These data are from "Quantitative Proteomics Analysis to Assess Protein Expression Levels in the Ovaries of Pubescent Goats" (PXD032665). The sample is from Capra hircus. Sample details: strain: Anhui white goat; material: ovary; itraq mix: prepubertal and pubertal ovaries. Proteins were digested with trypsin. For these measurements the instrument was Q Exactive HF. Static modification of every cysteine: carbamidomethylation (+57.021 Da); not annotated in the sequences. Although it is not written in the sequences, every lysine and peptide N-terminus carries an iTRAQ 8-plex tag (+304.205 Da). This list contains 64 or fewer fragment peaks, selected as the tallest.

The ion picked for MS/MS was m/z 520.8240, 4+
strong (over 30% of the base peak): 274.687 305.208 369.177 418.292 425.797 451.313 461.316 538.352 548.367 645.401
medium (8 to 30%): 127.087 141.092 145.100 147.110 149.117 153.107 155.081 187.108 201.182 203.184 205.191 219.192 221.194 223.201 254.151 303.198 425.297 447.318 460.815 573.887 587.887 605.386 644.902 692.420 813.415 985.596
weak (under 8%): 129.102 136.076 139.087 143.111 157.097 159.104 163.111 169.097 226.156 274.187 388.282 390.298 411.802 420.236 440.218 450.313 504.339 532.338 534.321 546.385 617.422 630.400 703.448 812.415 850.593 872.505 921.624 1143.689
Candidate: IKAPGVDVSGPK
Estimated probability: 99%
Modified residues: only the fixed ones
Formula: C73[13C]21H162N23[15N]3O25
Mass error: -7.3 ppm
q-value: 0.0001
Species: Capra hircus
Observed mass: 2079.267 Da
Order not fixed by the main ion series: P4-G5
Matched peaks: 461.32 -> b3++, 274.69 -> y2++, 645.40 -> b7++, 451.31 -> y1, 425.80 -> b2++, 548.37 -> y2, 538.35 -> b5++, 418.29 -> b1, 305.21 -> tag ion, 127.09 -> internal PG-CO, 155.08 -> internal PG, 605.39 -> y3, 692.42 -> y4, 187.11 -> internal VS, 587.89 -> b6++, 303.20 -> y3++, 390.30 -> a1, 921.62 -> b3, 850.59 -> b2, 504.34 -> internal KA, 129.10 -> internal GV-CO, 157.10 -> internal GV, 169.10 -> internal AP